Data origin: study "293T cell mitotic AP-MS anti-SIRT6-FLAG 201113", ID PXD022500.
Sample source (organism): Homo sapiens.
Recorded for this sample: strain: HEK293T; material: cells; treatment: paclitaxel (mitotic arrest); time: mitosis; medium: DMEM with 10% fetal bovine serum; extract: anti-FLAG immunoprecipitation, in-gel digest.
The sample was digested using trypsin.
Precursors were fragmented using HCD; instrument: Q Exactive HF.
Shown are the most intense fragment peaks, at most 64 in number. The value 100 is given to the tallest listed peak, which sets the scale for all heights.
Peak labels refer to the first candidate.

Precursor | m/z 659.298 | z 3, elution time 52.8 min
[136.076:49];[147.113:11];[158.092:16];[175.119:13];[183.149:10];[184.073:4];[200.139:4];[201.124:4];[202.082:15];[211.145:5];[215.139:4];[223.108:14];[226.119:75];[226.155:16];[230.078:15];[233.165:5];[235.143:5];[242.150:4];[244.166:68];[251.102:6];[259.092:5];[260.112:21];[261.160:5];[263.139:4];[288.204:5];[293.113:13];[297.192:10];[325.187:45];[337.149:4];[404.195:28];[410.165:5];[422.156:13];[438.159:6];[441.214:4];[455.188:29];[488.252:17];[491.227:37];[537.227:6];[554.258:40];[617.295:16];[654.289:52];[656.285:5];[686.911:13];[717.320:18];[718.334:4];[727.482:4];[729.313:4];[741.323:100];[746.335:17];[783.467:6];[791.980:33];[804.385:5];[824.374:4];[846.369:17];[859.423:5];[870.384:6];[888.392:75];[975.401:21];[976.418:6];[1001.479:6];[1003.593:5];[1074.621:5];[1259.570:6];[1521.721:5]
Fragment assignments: 136.076 = imm Y; 147.113 = y1; 202.082 = a2; 223.108 = SY-CO internal; 226.119 = PQ internal; 226.155 = y2-H2O; 230.078 = b2; 233.165 = LF-CO internal; 235.143 = VY-CO internal; 244.166 = y2; 251.102 = SY internal; 259.092 = EE internal; 261.160 = LF internal; 263.139 = VY internal; 293.113 = YE internal; 325.187 = PQV internal; 404.195 = y3; 422.156 = YEE internal; 438.159 = b4-NH3; 455.188 = b4; 488.252 = PQVY internal; 491.227 = y4; 537.227 = b5-NH3; 554.258 = b5; 617.295 = PQVYE internal; 654.289 = y5; 717.320 = b6; 741.323 = y6; 746.335 = PQVYEE internal; 846.369 = b7; 870.384 = y7-H2O; 888.392 = y7; 975.401 = b8; 1001.479 = y8; 1259.570 = y10
Proposed sequence: [+57.0215]-GDPQVYEELFSYSC[+57.0215]PK
Match probability: 65%
Alternatives: GD[+57.0215]PQVYEELFSYSC[+57.0215]PK (prob. 10%)
The peaks do not settle the modification site.
Observed mass: 1974.872 Da